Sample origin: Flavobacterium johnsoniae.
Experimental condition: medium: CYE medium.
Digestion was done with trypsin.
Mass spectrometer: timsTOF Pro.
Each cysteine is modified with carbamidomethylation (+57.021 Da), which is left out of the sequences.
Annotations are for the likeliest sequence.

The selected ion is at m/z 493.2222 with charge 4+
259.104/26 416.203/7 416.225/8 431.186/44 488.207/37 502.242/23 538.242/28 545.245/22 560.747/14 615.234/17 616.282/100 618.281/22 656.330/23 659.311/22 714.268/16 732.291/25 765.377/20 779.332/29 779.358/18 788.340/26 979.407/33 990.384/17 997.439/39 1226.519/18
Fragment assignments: 502.242 y(4), 616.282 y(5) +N, 779.358 y(6) +Y, 997.439 y(8) +FA, 560.747 b(9)(2+), 488.207 internal-SRED
ID: ISREDQDEFAYNSHMK (90%)
PTMs: none
Calculated monoisotopic mass: 1968.8636 Da
Precursor mass error: -2.0 ppm
Backbone bonds with an ion: 5 of 15
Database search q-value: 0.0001
Precursor neutral mass: 1968.860 Da
Stretches of unproven order: I1-E8, S13-K16